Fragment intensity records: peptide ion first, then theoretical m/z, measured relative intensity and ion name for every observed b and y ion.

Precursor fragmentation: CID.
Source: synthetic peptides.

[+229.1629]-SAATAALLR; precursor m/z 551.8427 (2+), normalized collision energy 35
175.119 ... 29 "y1" / 272.184 ... 1 "y5++" / 288.203 ... 4 "y2" /
317.202 ... 19 "b1" / 358.227 ... 1 "y7++" / 388.239 ... 14 "b2" /
401.287 ... 3 "y3" / 459.276 ... 17 "b3" / 472.324 ... 7 "y4" /
560.324 ... 11 "b4" / 631.361 ... 31 "b5" / 644.409 ... 15 "y6" /
702.398 ... 97 "b6" / 715.446 ... 24 "y7" / 786.483 ... 31 "y8" /
815.482 ... 100 "b7" / 928.567 ... 40 "b8"

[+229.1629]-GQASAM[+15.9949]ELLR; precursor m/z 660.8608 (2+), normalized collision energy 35
287.192 ... 10 "b1" / 288.203 ... 11 "y2" / 401.287 ... 100 "y3" /
415.250 ... 33 "b2" / 486.287 ... 24 "b3" / 530.330 ... 12 "y4" /
573.319 ... 28 "b4" / 644.357 ... 38 "b5" / 677.365 ... 2 "y5" /
748.402 ... 10 "y6" / 791.392 ... 20 "b6" / 835.434 ... 26 "y7" /
906.471 ... 25 "y8" / 920.435 ... 77 "b7" / 1033.519 ... 33 "b8" /
1034.530 ... 25 "y9" / 1146.603 ... 63 "b9"

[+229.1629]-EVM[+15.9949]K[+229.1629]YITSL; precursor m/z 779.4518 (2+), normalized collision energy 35
359.213 ... 14 "b1" / 458.281 ... 16 "b2" / 481.791 ... 4 "b4++" /
550.815 ... 3 "y7++" / 563.323 ... 35 "b5++" / 596.329 ... 2 "y5" /
605.317 ... 25 "b3" / 619.865 ... 100 "b6++" / 670.388 ... 82 "b7++" /
713.904 ... 51 "b8++" / 953.587 ... 7 "y6" / 962.575 ... 3 "b4" /
1100.622 ... 8 "y7" / 1125.638 ... 4 "b5" / 1199.691 ... 12 "y8" /
1238.722 ... 2 "b6" / 1339.770 ... 6 "b7"

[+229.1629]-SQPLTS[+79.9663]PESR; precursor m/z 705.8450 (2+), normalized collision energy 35
262.151 ... 24 "y2" / 317.202 ... 5 "b1" / 391.194 ... 1 "y3" /
445.261 ... 23 "b2" / 488.246 ... 100 "y4" / 542.314 ... 2 "b3" /
547.748 ... 7 "y9++" / 655.245 ... 15 "y5" / 756.445 ... 11 "b5" /
869.376 ... 3 "y7" / 923.444 ... 2 "b6" / 966.429 ... 19 "y8" /
1094.488 ... 1 "y9" / 1149.539 ... 11 "b8" / 1236.571 ... 2 "b9"

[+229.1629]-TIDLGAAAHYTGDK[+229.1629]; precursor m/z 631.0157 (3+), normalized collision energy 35
331.218 ... 1 "b1" / 376.276 ... 29 "y1" / 444.302 ... 2 "b2" /
475.251 ... 20 "y6++" / 491.303 ... 7 "y2" / 510.769 ... 5 "y7++" /
540.306 ... 67 "b9++" / 546.288 ... 6 "y8++" / 548.324 ... 25 "y3" /
559.329 ... 19 "b3" / 581.806 ... 10 "y9++" / 610.317 ... 100 "y10++" /
621.838 ... 49 "b10++" / 649.372 ... 49 "y4" / 666.859 ... 25 "y11++" /
672.413 ... 23 "b4" / 700.872 ... 6 "b12++" / 724.373 ... 4 "y12++" /
729.434 ... 6 "b5" / 758.386 ... 22 "b13++" / 780.915 ... 2 "y13++" /
800.472 ... 10 "b6" / 812.435 ... 35 "y5" / 871.509 ... 13 "b7" /
942.546 ... 36 "b8" / 949.494 ... 5 "y6" / 1020.531 ... 2 "y7"

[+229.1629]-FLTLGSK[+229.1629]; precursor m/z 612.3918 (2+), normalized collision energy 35
376.276 ... 57 "y1" / 377.239 ... 71 "b1" / 424.276 ... 10 "y6++" /
463.308 ... 40 "y2" / 490.323 ... 61 "b2" / 520.329 ... 90 "y3" /
591.370 ... 68 "b3" / 633.413 ... 46 "y4" / 704.454 ... 32 "b4" /
734.461 ... 96 "y5" / 761.476 ... 32 "b5" / 847.545 ... 100 "y6" /
848.508 ... 64 "b6"